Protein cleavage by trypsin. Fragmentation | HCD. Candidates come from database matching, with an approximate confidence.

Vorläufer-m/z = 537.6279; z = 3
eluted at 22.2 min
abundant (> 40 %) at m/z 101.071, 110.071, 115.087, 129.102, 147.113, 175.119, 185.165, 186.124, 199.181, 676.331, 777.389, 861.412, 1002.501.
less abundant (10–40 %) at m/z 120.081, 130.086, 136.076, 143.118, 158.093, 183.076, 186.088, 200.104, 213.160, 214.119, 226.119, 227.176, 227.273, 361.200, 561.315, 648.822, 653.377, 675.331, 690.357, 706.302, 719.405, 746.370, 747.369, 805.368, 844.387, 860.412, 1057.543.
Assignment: LLAQQFEQHQIQK (90%)
Modified residues: none
Theoretical neutral mass: 1609.8576 Da
Intensity explained: 31%
Bond coverage: 4 of 12
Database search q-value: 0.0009
Measured neutral mass: 1609.862 Da
Peak identities: 147.113 y(1) | 653.377 y(5) | 1057.543 y(8) | 227.176 b(2) | 129.102 y(1)-H2O | 130.086 y(1)-NH3 | 648.822 y(10)-NH3(2+) | 199.181 a(2) | 101.071 imm(Q) | 110.071 imm(H) | 120.081 imm(F)